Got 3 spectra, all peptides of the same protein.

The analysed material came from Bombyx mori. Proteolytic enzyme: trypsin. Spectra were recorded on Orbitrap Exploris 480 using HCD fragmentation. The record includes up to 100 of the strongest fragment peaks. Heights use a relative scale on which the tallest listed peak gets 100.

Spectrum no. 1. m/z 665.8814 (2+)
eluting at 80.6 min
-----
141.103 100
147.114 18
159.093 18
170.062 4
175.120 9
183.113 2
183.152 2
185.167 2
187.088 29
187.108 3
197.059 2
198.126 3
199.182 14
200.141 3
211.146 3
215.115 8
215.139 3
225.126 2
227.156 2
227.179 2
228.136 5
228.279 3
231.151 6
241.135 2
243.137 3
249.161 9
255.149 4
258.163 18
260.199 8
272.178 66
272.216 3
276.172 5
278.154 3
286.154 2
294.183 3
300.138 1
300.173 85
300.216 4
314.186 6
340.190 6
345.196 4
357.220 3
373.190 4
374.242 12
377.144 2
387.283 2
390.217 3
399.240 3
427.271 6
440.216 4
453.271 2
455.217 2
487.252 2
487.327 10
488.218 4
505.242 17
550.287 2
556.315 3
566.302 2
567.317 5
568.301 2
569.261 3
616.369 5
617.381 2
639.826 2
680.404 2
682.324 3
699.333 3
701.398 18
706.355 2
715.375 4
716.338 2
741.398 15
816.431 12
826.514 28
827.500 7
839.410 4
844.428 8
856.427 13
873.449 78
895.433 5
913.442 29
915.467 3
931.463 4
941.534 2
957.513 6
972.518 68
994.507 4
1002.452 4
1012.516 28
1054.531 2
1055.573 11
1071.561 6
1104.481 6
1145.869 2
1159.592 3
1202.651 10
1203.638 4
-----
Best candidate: KFNDPIEINLK (90%)
Peaks accounted for:
| m/z | ion |
|---|---|
| 300.173 | y(5)-NH3(2+) |
| 826.514 | y(7) |
| 147.114 | y(1) |
| 258.163 | b(2)-H2O |
| 505.242 | b(4) |
| 816.431 | a(7) |
| 374.242 | y(3) |
| 1055.573 | y(9) |
| 487.327 | y(4) |
| 1202.651 | y(10) |
| 844.428 | b(7) |
| 260.199 | y(2) |
| 340.190 | internal PIE |
| 957.513 | b(8) |
| 1071.561 | b(9) |
| 616.369 | y(5) |
| 567.317 | internal PIEIN |
| 276.172 | b(2) |
| 715.375 | b(6) |
| 488.218 | b(4)-NH3 |
| 373.190 | b(3)-NH3 |
| 440.216 | internal NDPI |
| 390.217 | b(3) |
| 357.220 | y(3)-NH3 |
| 453.271 | internal PIEI |
| 1054.531 | b(9)-NH3 |
| 941.534 | y(8) |
| 455.217 | internal DPIE |
| 680.404 | internal PIEINL |

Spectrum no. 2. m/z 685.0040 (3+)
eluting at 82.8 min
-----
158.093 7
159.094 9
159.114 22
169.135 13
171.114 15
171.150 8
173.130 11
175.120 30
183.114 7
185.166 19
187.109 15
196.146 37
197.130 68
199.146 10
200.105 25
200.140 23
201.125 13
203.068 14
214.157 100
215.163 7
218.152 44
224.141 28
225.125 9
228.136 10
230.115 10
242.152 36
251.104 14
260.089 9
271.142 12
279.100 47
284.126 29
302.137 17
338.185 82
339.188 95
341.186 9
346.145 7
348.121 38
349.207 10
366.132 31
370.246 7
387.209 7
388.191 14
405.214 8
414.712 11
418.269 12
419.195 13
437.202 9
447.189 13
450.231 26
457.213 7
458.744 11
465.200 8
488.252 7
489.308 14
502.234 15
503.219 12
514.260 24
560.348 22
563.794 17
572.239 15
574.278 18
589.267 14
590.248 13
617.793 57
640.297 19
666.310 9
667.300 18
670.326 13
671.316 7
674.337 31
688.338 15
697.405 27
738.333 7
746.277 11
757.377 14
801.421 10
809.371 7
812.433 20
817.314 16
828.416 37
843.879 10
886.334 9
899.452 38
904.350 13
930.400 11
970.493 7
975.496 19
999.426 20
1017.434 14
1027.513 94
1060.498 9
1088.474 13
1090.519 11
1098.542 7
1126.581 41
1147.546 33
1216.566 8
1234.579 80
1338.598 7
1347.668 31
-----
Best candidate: QLYDSVISGDYDHAASIAK (99%)
Peaks accounted for:
| m/z | ion |
|---|---|
| 214.157 | a(2) |
| 1234.579 | y(12) |
| 617.793 | y(12)(2+) |
| 218.152 | y(2) |
| 348.121 | internal YDS-H2O |
| 242.152 | b(2) |
| 1147.546 | y(11) |
| 674.337 | y(13)(2+) |
| 1347.668 | y(13) |
| 366.132 | internal YDS |
| 284.126 | internal DSV-H2O |
| 224.141 | b(2)-H2O |
| 697.405 | y(7) |
| 200.140 | y(2)-H2O |
| 560.348 | y(6) |
| 812.433 | y(8) |
| 975.496 | y(9) |
| 574.278 | y(11)(2+) |
| 302.137 | internal DSV |
| 502.234 | b(4)-H2O |
| 688.338 | b(6)-H2O |
| 388.191 | b(3)-NH3 |
| 489.308 | y(5) |
| 589.267 | b(5)-H2O |
| 590.248 | b(5)-NH3 |
| 201.125 | y(2)-NH3 |
| 503.219 | b(4)-NH3 |
| 418.269 | y(4) |
| 1090.519 | y(10) |
| 801.421 | b(7)-H2O |
| 230.115 | internal AAS |
| 349.207 | y(7)(2+) |
| 1060.498 | b(10)-H2O |
| 225.125 | b(2)-NH3 |
| 260.089 | internal SGD |
| 405.214 | b(3) |
| 465.200 | internal YDSV |
| 1216.566 | y(12)-H2O |
| 1338.598 | b(12)-H2O |
| 809.371 | b(15)-H2O(2+) |
| 738.333 | b(13)-H2O(2+) |
| 387.209 | b(3)-H2O |
| 215.163 | a(2) M+1 |
| 488.252 | y(9)(2+) |

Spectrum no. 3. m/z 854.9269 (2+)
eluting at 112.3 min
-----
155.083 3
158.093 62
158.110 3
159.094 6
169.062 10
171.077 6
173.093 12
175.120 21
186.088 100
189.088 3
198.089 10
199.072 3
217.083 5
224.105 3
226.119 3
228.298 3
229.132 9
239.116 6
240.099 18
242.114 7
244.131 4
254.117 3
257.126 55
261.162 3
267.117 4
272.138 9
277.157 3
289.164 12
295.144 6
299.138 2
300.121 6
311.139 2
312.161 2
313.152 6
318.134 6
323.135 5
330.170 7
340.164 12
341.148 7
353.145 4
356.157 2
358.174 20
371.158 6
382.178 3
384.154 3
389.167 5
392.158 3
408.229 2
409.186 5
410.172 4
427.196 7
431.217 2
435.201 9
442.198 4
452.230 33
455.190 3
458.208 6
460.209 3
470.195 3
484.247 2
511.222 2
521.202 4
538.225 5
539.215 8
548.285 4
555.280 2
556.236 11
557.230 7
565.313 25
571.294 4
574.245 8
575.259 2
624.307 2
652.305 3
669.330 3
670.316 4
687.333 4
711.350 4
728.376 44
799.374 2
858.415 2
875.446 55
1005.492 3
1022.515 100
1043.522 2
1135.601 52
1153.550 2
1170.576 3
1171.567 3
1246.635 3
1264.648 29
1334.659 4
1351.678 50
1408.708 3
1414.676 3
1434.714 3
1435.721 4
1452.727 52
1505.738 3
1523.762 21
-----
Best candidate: NAATSEIFFYIYNR (99%)
Peaks accounted for:
| m/z | ion |
|---|---|
| 1022.515 | y(7) |
| 186.088 | b(2) |
| 158.093 | a(2) |
| 257.126 | b(3) |
| 875.446 | y(6) |
| 1452.727 | y(11) |
| 1135.601 | y(8) |
| 1351.678 | y(10) |
| 728.376 | y(5) |
| 452.230 | y(3) |
| 1264.648 | y(9) |
| 565.313 | y(4) |
| 175.120 | y(1) |
| 1523.762 | y(12) |
| 358.174 | b(4) |
| 240.099 | b(3)-NH3 |
| 173.093 | internal AT |
| 289.164 | y(2) |
| 340.164 | b(4)-H2O |
| 556.236 | b(6)-H2O |
| 169.062 | b(2)-NH3 |
| 435.201 | y(3)-NH3 |
| 272.138 | y(2)-NH3 |
| 229.132 | a(3) |
| 574.245 | b(6) |
| 341.148 | b(4)-NH3 |
| 427.196 | b(5)-H2O |
| 330.170 | internal SEI |
| 300.121 | internal TSE-H2O |
| 458.208 | internal FFY |
| 171.077 | internal TS-H2O |
| 295.144 | internal FF |
| 318.134 | internal TSE |
| 239.116 | b(3)-H2O |
| 217.083 | internal SE |
| 389.167 | internal ATSE |
| 1334.659 | y(10)-NH3 |
| 244.131 | internal AAT |
| 1435.721 | y(11)-H2O M+1 |
| 711.350 | y(5)-NH3 |
| 687.333 | b(7) |
| 571.294 | internal IFFY |
| 548.285 | y(4)-NH3 |
| 277.157 | internal YI |
| 199.072 | internal SE-H2O |
| 1434.714 | y(11)-H2O |
| 669.330 | b(7)-H2O |
| 1246.635 | y(9)-H2O |
| 261.162 | internal IF |
| 1005.492 | y(7)-NH3 |
| 226.119 | internal AAT-H2O |
| 155.083 | internal AT-H2O |
| 189.088 | internal TS |
| 408.229 | internal IFF |
| 311.139 | internal FY |
| 431.217 | internal TSEI |
| 858.415 | y(6)-NH3 |
| 624.307 | y(9)-NH3(2+) |

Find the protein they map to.
30K protein 24 (101735775, H9B457).

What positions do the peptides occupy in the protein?
QLYDSVISGDYDHAASIAK (23-41), NAATSEIFFYIYNR (190-203), KFNDPIEINLK (204-214).

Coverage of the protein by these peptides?
That is 44 of 244 residues, so 18%.